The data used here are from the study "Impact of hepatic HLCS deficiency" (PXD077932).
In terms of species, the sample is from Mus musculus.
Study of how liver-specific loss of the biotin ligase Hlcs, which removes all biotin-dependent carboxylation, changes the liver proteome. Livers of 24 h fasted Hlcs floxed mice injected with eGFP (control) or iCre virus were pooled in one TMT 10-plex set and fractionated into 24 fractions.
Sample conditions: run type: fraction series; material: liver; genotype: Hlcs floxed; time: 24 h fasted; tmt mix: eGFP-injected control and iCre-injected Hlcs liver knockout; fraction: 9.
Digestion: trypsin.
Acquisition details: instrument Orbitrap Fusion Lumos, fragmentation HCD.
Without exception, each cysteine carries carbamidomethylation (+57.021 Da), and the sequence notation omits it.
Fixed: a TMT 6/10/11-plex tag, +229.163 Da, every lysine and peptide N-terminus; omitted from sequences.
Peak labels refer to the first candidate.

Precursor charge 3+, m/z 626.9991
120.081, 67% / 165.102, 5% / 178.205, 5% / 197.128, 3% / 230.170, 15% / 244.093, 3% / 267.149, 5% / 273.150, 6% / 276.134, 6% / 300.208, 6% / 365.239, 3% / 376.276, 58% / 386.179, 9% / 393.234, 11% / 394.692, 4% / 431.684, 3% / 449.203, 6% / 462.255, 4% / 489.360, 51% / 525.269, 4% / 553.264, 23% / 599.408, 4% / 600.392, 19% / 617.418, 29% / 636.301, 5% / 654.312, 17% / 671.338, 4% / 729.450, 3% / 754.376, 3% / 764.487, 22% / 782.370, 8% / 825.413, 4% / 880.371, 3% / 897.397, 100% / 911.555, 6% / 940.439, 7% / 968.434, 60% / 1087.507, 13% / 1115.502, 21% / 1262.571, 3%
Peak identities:
* 376.276 = y1
* 489.360 = y2
* 617.418 = y3
* 764.487 = y4
* 911.555 = y5
* 393.234 = b1
* 553.264 = b2
* 654.312 = b3
* 782.370 = b4
* 897.397 = b5
* 968.434 = b6
* 1115.502 = b7
* 1262.571 = b8
* 599.408 = y3-H2O
* 600.392 = y3-NH3
* 636.301 = b3-H2O
* 880.371 = b5-NH3
* 365.239 = a1
* 525.269 = a2
* 754.376 = a4
* 940.439 = a6
* 1087.507 = a7
* 244.093 = internal QD
* 276.134 = internal FQ
* 120.081 = imm(F)
* 230.170 = whole tag
Call: YCTQDAFFQIK (99%)
Elemental formula: C81[13C]8H133N17[15N]2O23S
Monoisotopic mass: 1877.9752 Da
Matched intensity: 90%
Bond coverage: 10 of 10
Observed mass: 1877.975 Da
Residues the ladder does not order: none